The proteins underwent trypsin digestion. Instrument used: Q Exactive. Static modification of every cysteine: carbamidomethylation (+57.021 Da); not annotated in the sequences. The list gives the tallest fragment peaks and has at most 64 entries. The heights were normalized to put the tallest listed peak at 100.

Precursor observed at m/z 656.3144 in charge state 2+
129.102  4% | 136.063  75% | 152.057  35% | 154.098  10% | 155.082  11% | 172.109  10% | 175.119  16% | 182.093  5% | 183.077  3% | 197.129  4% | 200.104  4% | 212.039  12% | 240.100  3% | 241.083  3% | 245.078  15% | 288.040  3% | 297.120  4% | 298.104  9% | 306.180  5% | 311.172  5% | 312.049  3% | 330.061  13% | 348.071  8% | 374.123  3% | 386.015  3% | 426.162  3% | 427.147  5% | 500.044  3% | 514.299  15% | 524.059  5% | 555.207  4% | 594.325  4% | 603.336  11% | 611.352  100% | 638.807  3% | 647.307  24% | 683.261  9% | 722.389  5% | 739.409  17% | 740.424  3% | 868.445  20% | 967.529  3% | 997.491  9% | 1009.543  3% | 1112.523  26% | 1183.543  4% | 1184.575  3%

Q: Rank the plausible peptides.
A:
  QADEEQPPIER - confident

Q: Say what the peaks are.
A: y1 at 175.119 | y4 at 514.299 | y5 at 611.352 | y5^2+ at 306.180 | y6 at 739.409 | y7 at 868.445 | y8 at 997.491 | y9 at 1112.523 | b2 at 200.104 | y5-NH3 at 594.325 | y6-NH3 at 722.389 | b2-H2O at 182.093 | b2-NH3 at 183.077 | b3-H2O at 297.120 | b3-NH3 at 298.104 | b4-H2O at 426.162 | b4-NH3 at 427.147 | b5-H2O at 555.207 | b6-H2O at 683.261 | a2 at 172.109 | precursor-H2O^2+ at 647.307 | int(DE) at 245.078

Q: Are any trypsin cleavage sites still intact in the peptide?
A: No missed sites.

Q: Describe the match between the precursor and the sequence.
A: Compared with the calculated m/z (656.3124), the error amounts to +3.0 ppm.